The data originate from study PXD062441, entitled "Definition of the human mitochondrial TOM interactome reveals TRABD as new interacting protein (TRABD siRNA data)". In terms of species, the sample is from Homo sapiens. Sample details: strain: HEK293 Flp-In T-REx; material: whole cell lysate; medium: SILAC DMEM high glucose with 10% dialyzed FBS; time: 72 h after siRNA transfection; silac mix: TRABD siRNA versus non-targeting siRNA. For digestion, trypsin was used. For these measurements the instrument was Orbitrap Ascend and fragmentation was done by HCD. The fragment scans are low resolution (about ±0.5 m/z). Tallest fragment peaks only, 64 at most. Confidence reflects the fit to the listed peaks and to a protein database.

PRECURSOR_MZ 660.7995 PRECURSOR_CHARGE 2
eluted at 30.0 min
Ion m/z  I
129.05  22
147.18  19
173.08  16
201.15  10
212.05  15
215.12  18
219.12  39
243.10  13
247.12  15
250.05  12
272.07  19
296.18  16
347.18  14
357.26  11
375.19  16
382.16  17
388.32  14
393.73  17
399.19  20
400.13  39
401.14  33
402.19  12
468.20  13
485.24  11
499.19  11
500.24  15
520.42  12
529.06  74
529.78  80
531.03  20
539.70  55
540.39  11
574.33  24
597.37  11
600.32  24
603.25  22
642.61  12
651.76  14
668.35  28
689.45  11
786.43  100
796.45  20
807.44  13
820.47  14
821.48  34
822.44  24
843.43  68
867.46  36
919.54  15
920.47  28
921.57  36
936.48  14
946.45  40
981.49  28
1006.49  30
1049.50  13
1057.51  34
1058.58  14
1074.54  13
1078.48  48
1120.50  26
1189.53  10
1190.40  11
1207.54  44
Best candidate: ISNYGWDQSDK(+8) (confidence 99%)
Modifications: a heavy SILAC label on K11; Theoretical neutral mass: 1319.5873 Da; Matched intensity: 28%; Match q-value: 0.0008; Protein: Calcyclin-binding protein (CACYBP, Q9HB71); Position in protein: 75-85; Measured neutral mass: 1319.584 Da
Fragment ions: 173.08 a(2) | 201.15 b(2) | 357.26 y(3) | 393.73 y(6)²⁺ | 485.24 y(4) | 600.32 y(5) | 651.76 precursor-H2O²⁺ | 786.43 y(6) | 843.43 y(7) | 936.48 a(8) | 946.45 b(8)-H2O | 1006.49 y(8) | 1120.50 y(9) | 1189.53 y(10)-H2O | 1207.54 y(10)